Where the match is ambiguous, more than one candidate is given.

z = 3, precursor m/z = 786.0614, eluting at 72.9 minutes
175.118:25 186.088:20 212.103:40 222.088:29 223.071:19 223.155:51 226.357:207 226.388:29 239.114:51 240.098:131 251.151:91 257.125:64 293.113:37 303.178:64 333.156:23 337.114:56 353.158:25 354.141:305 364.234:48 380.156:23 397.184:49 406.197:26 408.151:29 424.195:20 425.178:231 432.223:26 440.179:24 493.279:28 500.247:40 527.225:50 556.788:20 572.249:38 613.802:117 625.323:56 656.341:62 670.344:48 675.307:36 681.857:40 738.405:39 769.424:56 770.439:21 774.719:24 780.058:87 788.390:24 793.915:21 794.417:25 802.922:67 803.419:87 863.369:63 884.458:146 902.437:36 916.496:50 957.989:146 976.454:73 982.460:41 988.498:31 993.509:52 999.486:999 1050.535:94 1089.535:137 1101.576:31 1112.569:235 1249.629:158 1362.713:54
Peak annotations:
175.12	y1
303.18	y2
432.22	y3
675.31	y5
788.39	y6
902.44	y7
999.49	y8
500.25	y8++
1112.57	y9
556.79	y9++
1249.63	y10
625.32	y10++
1362.71	y11
681.86	y11++
738.41	y12++
802.92	y13++
884.46	y14++
957.99	y15++
993.51	y16++
1050.54	y17++
257.13	b2
982.46	y8-NH3
793.92	y13-H2O++
794.42	y13-NH3++
239.11	b2-H2O
240.10	b2-NH3
353.16	b3-H2O
354.14	b3-NH3
424.20	b4-H2O
425.18	b4-NH3
572.25	b5-NH3
863.37	b7-H2O
976.45	b8-H2O
1089.54	b9-H2O
613.80	b10-H2O++
670.34	b11-H2O++
780.06	precursor-H2O+++
186.09	int(NA)
212.10	int(PN)
223.16	int(LH-CO)
251.15	int(LH)
293.11	int(YE)
333.16	int(NAF)
364.23	int(ILH)
406.20	int(YEI)
440.18	int(FYE)
493.28	int(EILH)
803.42	y13++ iso1
Call: QQNAFYEILHLPNLNEEQR
Estimated confidence: 0.99
Calculated monoisotopic mass: 2355.1608 Da; Precursor mass error: +0.7 ppm; Bonds covered: 16 of 18; From protein: Immunoglobulin G-binding protein A (spa, P38507); Organism: Staphylococcus aureus; Order taken from the database: N15-E16

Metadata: Taxon: Homo sapiens. The study tests whether a molecular glue-based PROTAC (CV2a), linking a 14-3-3/ERα stabilizer to a VHL ligand, stabilizes the 14-3-3/ERα complex in cells. MCF7 cells were treated with vehicle (DMSO) or 10 µM CV2a for 6 or 24 h, and endogenous 14-3-3 was immunoprecipitated and its interactors were profiled by label-free LC-MS/MS. Pan-14-3-3 antibody immunoprecipitation from 1 mg lysate on protein A/G magnetic beads, on-bead trypsin digestion, C18 desalting; nanoLC C18 50 cm, 68 min gradient, Orbitrap Exploris 480, DDA HCD positive mode. The sample: strain: MCF7; material: cells; extract: pan-14-3-3 immunoprecipitation. The digestion used trypsin. Acquired on Orbitrap Exploris 480 with HCD.